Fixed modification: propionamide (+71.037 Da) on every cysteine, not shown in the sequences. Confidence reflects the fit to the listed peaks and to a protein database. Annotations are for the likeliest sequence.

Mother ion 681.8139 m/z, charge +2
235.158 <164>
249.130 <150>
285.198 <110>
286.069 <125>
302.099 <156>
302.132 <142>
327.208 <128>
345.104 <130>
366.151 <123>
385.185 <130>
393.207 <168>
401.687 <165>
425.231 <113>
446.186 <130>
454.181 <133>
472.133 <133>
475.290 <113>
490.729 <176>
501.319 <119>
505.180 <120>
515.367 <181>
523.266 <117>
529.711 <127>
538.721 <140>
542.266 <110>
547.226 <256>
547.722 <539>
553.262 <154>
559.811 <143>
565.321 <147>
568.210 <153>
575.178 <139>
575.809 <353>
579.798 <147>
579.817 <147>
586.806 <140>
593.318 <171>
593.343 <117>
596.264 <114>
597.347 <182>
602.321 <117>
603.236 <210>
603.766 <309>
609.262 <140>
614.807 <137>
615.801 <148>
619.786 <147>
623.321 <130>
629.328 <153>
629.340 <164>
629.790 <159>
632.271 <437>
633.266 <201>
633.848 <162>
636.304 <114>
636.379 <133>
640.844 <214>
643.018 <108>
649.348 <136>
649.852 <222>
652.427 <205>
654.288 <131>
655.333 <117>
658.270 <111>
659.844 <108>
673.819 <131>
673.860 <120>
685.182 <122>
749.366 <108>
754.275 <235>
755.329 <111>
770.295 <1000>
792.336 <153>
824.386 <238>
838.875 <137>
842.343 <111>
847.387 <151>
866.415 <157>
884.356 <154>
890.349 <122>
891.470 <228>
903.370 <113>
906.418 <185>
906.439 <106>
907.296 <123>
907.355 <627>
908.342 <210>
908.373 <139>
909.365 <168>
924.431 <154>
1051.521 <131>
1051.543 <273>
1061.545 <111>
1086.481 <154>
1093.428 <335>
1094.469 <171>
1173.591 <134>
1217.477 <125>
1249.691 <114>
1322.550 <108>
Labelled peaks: 454.181 -> y7++, 547.226 -> y8++, 565.321 -> a5, 593.318 -> b5, 596.264 -> y5, 603.766 -> y9++, 632.271 -> y10++, 749.366 -> b6-H2O, 770.295 -> y6, 824.386 -> b7, 890.349 -> y7-NH3, 907.355 -> y7, 1093.428 -> y8
First choice: VGIWHCGSCMK
Confidence in the match: 99%
Mods: only the fixed ones | Share of listed intensity explained: 23% | Bonds covered: 7 of 10 | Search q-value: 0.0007 | Source protein: Large ribosomal subunit protein eL43 (RPL37A, P61513) | Position in protein: 52-62 | Measured neutral mass: 1361.613 Da | Order not fixed by the main ion series: S8-K11

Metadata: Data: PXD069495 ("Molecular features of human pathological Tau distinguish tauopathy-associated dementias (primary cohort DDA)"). Species: Homo sapiens. Digest: trypsin. These spectra were measured on timsTOF Pro.